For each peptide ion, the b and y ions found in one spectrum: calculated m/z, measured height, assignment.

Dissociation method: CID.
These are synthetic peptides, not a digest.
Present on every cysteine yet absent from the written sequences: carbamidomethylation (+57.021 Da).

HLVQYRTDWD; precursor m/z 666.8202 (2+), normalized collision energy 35
(251.150, 39) (b2)
(320.124, 7) (y2)
(350.219, 9) (b3)
(399.224, 4) (b6(2+))
(428.185, 5) (y6(2+))
(435.151, 4) (y3)
(449.748, 7) (b7(2+))
(478.277, 21) (b4)
(492.215, 7) (y7(2+))
(507.262, 50) (b8(2+))
(536.199, 12) (y4)
(541.749, 16) (y8(2+))
(598.291, 79) (y9(2+))
(600.301, 48) (b9(2+))
(641.341, 12) (b5)
(692.300, 9) (y5)
(797.442, 12) (b6)
(855.363, 21) (y6)
(898.489, 5) (b7)
(983.422, 41) (y7)
(1013.516, 12) (b8)
(1082.490, 100) (y8)
(1195.574, 14) (y9)

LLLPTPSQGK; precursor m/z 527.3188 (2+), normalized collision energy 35
(227.175, 33) (b2)
(340.259, 33) (b3)
(357.693, 7) (y7(2+))
(414.235, 47) (y8(2+))
(516.278, 3) (y5)
(714.378, 100) (y7)
(827.462, 19) (y8)

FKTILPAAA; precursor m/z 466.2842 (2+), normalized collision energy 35
(161.092, 4) (y2)
(232.129, 1) (y3)
(276.171, 6) (b2)
(329.182, 77) (y4)
(377.218, 1) (b3)
(386.242, 3) (b7(2+))
(421.760, 100) (b8(2+))
(442.266, 22) (y5)
(490.302, 17) (b4)
(603.386, 74) (b5)
(656.398, 7) (y7)
(700.439, 2) (b6)
(771.476, 14) (b7)
(842.513, 6) (b8)

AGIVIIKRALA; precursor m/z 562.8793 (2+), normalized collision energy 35
(242.150, 37) (b3)
(336.232, 4) (y6(2+))
(341.218, 39) (b4)
(348.244, 3) (b7(2+))
(392.774, 20) (y7(2+))
(426.295, 26) (b8(2+))
(430.277, 39) (y4)
(442.308, 66) (y8(2+))
(454.302, 33) (b5)
(461.813, 7) (b9(2+))
(498.850, 21) (y9(2+))
(518.355, 28) (b10(2+))
(527.361, 33) (y10(2+))
(558.372, 9) (y5)
(567.386, 4) (b6)
(671.456, 100) (y6)
(695.481, 33) (b7)
(784.540, 97) (y7)
(851.583, 5) (b8)
(883.609, 26) (y8)
(922.620, 4) (b9)

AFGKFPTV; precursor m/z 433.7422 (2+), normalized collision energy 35
(219.134, 32) (y2)
(276.134, 1) (b3)
(316.187, 3) (y3)
(375.203, 5) (b7(2+))
(398.224, 14) (y7(2+))
(404.229, 2) (b4)
(463.255, 3) (y4)
(551.298, 1) (b5)
(591.350, 2) (y5)
(648.350, 100) (b6)
(749.398, 6) (b7)
(795.440, 1) (y7)

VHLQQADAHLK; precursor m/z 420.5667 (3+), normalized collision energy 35
(130.602, 2) (y2(2+))
(147.113, 3) (y1)
(199.132, 2) (y3(2+))
(234.650, 19) (y4(2+))
(237.135, 45) (b2)
(239.642, 10) (b4(2+))
(260.197, 9) (y2)
(292.164, 10) (y5(2+))
(303.672, 30) (b5(2+))
(327.682, 11) (y6(2+))
(339.190, 19) (b6(2+))
(350.219, 12) (b3)
(391.711, 6) (y7(2+))
(396.704, 4) (b7(2+))
(397.256, 11) (y3)
(455.741, 5) (y8(2+))
(468.293, 24) (y4)
(478.277, 25) (b4)
(500.752, 21) (b9(2+))
(512.283, 100) (y9(2+))
(557.294, 10) (b10(2+))
(580.812, 22) (y10(2+))
(583.320, 98) (y5)
(606.336, 31) (b5)
(654.357, 38) (y6)
(677.373, 3) (b6)
(782.416, 11) (y7)
(792.400, 5) (b7)
(863.437, 2) (b8)

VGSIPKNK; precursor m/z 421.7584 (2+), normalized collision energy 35
(147.113, 8) (y1)
(157.097, 10) (b2)
(244.129, 24) (b3)
(261.156, 22) (y2)
(291.684, 2) (b6(2+))
(300.197, 8) (y5(2+))
(343.713, 63) (y6(2+))
(348.706, 14) (b7(2+))
(357.213, 24) (b4)
(372.224, 59) (y7(2+))
(389.251, 22) (y3)
(454.266, 3) (b5)
(486.303, 100) (y4)
(582.361, 24) (b6)
(599.388, 17) (y5)
(686.420, 17) (y6)
(696.404, 12) (b7)
(743.441, 17) (y7)

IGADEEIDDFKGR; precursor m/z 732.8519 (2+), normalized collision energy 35
(232.140, 11) (y2)
(242.150, 2) (b3)
(357.177, 16) (b4)
(360.235, 11) (y3)
(369.182, 1) (y6(2+))
(425.725, 4) (y7(2+))
(486.219, 5) (b5)
(490.246, 8) (y8(2+))
(507.304, 85) (y4)
(554.767, 19) (y9(2+))
(612.281, 38) (y10(2+))
(615.262, 17) (b6)
(617.285, 1) (b11(2+))
(622.331, 72) (y5)
(647.799, 51) (y11(2+))
(676.310, 100) (y12(2+))
(737.358, 28) (y6)
(843.373, 20) (b8)
(850.442, 81) (y7)
(958.400, 26) (b9)
(979.484, 56) (y8)
(1105.468, 6) (b10)
(1108.527, 36) (y9)
(1223.554, 12) (y10)
(1233.563, 6) (b11)
(1290.585, 3) (b12)
(1294.591, 4) (y11)
(1351.612, 5) (y12)